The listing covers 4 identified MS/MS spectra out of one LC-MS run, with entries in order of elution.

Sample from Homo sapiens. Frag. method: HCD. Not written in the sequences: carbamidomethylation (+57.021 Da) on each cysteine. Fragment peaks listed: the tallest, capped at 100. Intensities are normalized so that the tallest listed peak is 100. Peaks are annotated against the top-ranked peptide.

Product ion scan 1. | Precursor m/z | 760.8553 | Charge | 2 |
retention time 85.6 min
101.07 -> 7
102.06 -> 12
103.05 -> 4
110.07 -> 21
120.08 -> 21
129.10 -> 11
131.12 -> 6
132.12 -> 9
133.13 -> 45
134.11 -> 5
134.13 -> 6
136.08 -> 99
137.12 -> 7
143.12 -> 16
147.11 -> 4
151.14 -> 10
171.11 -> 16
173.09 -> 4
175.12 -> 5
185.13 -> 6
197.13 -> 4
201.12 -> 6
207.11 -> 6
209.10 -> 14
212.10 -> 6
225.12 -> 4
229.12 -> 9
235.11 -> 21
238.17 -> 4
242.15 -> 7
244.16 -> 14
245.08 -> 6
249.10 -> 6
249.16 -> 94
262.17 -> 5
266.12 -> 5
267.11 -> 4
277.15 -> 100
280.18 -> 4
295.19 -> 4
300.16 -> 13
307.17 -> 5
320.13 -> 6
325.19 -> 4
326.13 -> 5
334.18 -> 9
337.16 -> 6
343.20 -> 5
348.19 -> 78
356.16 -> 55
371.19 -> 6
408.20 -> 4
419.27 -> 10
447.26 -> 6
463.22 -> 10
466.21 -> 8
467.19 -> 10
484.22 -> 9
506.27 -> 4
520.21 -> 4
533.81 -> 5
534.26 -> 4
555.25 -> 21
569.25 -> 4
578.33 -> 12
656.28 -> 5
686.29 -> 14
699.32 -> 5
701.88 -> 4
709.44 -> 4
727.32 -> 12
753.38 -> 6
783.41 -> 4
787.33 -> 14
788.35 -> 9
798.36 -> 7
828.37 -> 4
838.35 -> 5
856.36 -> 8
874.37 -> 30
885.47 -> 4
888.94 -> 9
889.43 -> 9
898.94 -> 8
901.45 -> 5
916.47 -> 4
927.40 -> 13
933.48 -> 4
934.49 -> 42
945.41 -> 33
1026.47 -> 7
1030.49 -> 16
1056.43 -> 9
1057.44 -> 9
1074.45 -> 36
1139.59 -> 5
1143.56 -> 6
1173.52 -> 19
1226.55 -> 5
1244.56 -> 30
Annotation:
356.16 y3
484.22 y4
555.25 y5
686.29 y6
787.33 y7
874.37 y8
945.41 y9
1074.45 y10
1173.52 y11
1244.56 y12
277.15 b2
348.19 b3
447.26 b4
466.21 y4-H2O
467.19 y4-NH3
856.36 y8-H2O
927.40 y9-H2O
1056.43 y10-H2O
1057.44 y10-NH3
1226.55 y12-H2O
249.16 a2
419.27 a4
143.12 AV-CO internal
171.11 AV internal
201.12 VE-CO internal
207.11 YA-CO internal
209.10 HA internal
229.12 VE internal
235.11 YA internal
266.12 QH internal
300.16 AVE internal
334.18 YAV internal
337.16 AQH internal
371.19 AVEA internal
408.20 AQHA internal
463.22 YAVE internal
101.07 imm Q
102.06 imm E
110.07 imm H
136.08 imm Y
Top hit: IYAVEASTMAQHAE, 0.99
Formula: C65H101N17O23S
Explained intensity: 66%
From protein: Histone-arginine methyltransferase CARM1 (CARM1, Q86X55)
Protein positions: 210-223

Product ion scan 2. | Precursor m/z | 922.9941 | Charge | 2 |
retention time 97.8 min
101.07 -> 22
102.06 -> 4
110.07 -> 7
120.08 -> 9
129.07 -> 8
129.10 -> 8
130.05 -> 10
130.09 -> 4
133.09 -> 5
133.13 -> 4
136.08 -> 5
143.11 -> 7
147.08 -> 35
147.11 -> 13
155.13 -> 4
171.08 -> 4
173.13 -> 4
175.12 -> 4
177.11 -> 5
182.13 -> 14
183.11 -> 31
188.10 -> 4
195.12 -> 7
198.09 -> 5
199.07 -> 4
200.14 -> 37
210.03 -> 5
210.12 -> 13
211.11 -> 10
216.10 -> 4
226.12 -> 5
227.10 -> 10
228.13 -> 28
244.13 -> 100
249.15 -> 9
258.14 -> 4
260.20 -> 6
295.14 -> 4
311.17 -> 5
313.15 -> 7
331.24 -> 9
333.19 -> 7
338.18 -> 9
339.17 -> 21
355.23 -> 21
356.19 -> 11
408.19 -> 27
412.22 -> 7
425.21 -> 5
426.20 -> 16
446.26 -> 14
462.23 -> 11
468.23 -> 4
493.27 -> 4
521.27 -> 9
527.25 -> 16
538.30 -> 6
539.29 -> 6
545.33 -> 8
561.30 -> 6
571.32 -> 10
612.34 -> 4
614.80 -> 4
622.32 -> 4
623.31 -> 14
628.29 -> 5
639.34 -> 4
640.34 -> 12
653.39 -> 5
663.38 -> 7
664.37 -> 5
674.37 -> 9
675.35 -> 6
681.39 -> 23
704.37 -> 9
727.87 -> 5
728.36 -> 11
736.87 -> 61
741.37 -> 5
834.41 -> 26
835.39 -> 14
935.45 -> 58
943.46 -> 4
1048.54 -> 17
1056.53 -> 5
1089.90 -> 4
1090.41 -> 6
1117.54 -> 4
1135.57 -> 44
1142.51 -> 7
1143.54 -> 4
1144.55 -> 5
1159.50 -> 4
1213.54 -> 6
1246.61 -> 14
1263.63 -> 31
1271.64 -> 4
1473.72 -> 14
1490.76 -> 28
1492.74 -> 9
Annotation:
147.11 y1
260.20 y2
331.24 y3
446.26 y4
545.33 y5
674.37 y6
834.41 y7
935.45 y8
468.23 y8 2+
1048.54 y9
1135.57 y10
1263.63 y11
1490.76 y13
129.10 y1-H2O
130.09 y1-NH3
1246.61 y11-NH3
623.31 y11-H2O 2+
1473.72 y13-NH3
736.87 y13-H2O 2+
356.19 QVQ internal
101.07 imm Q
102.06 imm E
Top hit: (ac)-RRQVQSLTCEVDALK, 0.90
Formula: C76H133N25O26S
Explained intensity: 35%
From protein: Vimentin (VIM, P08670)
Protein positions: 320-334

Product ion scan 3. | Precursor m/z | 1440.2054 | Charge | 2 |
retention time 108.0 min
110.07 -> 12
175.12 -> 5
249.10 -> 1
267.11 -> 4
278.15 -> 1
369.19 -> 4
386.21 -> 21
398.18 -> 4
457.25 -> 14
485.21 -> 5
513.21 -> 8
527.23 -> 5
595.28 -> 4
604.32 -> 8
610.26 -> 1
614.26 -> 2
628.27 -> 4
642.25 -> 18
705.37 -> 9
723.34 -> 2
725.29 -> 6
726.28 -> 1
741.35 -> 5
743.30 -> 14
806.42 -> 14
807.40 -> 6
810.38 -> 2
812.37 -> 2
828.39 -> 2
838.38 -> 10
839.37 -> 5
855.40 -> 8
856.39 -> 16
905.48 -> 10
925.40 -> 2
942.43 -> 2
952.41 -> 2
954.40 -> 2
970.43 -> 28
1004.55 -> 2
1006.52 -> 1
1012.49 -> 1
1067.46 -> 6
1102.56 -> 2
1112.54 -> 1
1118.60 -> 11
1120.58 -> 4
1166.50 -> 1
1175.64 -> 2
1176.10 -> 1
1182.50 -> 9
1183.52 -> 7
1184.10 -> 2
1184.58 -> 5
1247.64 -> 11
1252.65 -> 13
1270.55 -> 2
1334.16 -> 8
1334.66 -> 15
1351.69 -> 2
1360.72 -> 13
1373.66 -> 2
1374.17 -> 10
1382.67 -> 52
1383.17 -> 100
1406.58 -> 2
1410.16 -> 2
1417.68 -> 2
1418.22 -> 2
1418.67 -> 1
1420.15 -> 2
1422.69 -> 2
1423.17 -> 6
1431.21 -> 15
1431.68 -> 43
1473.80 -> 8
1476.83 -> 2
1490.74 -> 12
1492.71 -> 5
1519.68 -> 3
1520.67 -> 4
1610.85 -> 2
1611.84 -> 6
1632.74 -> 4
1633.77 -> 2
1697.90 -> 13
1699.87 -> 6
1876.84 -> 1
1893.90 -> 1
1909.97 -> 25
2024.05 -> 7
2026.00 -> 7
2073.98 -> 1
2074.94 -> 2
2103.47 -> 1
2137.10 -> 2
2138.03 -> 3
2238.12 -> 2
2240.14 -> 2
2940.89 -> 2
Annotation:
175.12 y1
386.21 y3
457.25 y4
604.32 y5
705.37 y6
806.42 y7
905.48 y8
1004.55 y9
1118.60 y10
1247.64 y11
1360.72 y12
1473.80 y13
1610.85 y14
1697.90 y15
1909.97 y17
2024.05 y18
1012.49 y18 2+
2137.10 y19
2238.12 y20
1184.10 y21 2+
1252.65 y22 2+
1334.16 y23 2+
1382.67 y24 2+
513.21 b4
642.25 b5
743.30 b6
856.39 b7
970.43 b8
1067.46 b9
1182.50 b10
1406.58 b12
1519.68 b13
1632.74 b14
2073.98 b18
369.19 y3-NH3
1373.66 y24-H2O 2+
1374.17 y24-NH3 2+
725.29 b6-H2O
838.38 b7-H2O
952.41 b8-H2O
485.21 a4
828.39 a7
942.43 a8
1431.21 parent-H2O 2+
1431.68 parent-NH3 2+
249.10 HE-H2O internal
267.11 HE internal
398.18 PYH internal
527.23 PYHE internal
741.35 PYHETL internal
110.07 imm H
1334.66 y23 2+ M+1
1383.17 y24 2+ M+1
Top hit: DPYHETLNPDSHLIENVVTTFAPNR, 0.99
Formula: C127H191N35O42
Explained intensity: 81%
From protein: Laminin subunit beta-1 (LAMB1, P07942)
Protein positions: 83-107

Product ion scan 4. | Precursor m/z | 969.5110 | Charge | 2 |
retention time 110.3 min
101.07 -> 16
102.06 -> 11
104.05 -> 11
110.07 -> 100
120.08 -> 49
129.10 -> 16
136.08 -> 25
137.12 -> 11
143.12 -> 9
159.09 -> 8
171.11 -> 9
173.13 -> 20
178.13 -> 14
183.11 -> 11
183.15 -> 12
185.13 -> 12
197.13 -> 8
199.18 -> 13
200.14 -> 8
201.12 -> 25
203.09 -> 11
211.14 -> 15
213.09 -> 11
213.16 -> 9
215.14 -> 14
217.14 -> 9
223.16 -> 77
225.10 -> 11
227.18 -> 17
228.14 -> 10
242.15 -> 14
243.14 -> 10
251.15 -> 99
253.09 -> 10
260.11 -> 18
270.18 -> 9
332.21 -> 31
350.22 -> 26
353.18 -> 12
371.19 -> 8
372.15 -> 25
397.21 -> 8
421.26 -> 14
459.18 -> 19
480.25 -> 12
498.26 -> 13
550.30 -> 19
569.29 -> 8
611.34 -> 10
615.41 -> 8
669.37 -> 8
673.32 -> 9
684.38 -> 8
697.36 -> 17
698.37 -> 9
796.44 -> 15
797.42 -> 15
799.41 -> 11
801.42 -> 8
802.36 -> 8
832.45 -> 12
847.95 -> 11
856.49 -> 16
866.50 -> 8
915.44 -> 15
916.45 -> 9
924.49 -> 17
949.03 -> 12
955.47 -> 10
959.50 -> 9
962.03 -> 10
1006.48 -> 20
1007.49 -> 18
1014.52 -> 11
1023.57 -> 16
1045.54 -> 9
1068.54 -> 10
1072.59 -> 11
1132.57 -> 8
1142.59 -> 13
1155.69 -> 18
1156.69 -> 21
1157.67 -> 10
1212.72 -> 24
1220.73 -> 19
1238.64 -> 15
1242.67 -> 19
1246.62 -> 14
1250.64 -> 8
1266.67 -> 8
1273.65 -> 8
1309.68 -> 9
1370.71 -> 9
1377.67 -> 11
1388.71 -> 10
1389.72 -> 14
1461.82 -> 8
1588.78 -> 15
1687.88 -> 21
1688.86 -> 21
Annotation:
372.15 y3
459.18 y4
673.32 y6
802.36 y7
915.44 y8
1014.52 y9
1142.59 y10
1388.71 y12
1588.78 y14
1687.88 y15
251.15 b2
350.22 b3
421.26 b4
550.30 b5
697.36 b6
796.44 b7
924.49 b8
1023.57 b9
102.06 y1-H2O
1370.71 y12-H2O
332.21 b3-H2O
1461.82 b13-H2O
223.16 a2
669.37 a6
143.12 VA-CO internal
171.11 VA internal
173.13 LS-CO internal
183.11 LS-H2O internal
197.13 TL-H2O internal
200.14 VQ-CO internal
201.12 LS internal
213.16 LV internal
215.14 TL internal
225.10 SH internal
228.14 VQ internal
243.14 LE internal
253.09 HD internal
101.07 imm Q
110.07 imm H
120.08 imm F
1389.72 y12 M+1
Top hit: HLVAEFVQVLETLSHDT, 0.90
Formula: C87H136N22O28
Explained intensity: 54%
From protein: CCAAT/enhancer-binding protein zeta (CEBPZ, Q03701)
Protein positions: 341-357